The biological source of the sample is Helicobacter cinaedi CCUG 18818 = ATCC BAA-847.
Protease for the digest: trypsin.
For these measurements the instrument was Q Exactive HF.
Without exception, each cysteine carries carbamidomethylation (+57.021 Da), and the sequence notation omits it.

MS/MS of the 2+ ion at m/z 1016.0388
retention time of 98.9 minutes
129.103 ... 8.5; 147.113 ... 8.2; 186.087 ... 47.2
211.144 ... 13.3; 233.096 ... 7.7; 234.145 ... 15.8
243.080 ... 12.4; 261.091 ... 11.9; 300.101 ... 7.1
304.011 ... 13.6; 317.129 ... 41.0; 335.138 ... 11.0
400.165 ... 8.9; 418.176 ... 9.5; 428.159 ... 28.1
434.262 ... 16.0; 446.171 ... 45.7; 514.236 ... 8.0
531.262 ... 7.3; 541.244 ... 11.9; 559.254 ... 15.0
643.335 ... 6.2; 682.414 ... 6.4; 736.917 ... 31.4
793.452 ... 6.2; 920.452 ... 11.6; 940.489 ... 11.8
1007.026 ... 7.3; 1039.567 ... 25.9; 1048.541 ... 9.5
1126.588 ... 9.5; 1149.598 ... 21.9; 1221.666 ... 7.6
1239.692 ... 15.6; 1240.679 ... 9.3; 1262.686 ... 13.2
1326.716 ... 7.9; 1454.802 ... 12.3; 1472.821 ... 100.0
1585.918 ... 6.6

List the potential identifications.
EMGQIPLLTKEEEVSLSK 99%

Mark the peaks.
129.103 (y1-H2O), 147.113 (y1), 186.087 (internal GQ), 211.144 (internal IP), 233.096 (a2), 234.145 (y2), 243.080 (b2-H2O), 261.091 (b2), 300.101 (b3-H2O), 317.129 (internal MGQ), 418.176 (a4), 428.159 (b4-H2O), 434.262 (y4), 446.171 (b4), 531.262 (a5), 541.244 (b5-H2O), 559.254 (b5), 682.414 (internal PLLTKE), 736.917 (y13²⁺), 793.452 (y14²⁺), 920.452 (y8), 1007.026 (parent-H2O²⁺), 1048.541 (y9), 1149.598 (y10), 1240.679 (b11), 1262.686 (y11), 1454.802 (y13-H2O), 1472.821 (y13), 1585.918 (y14)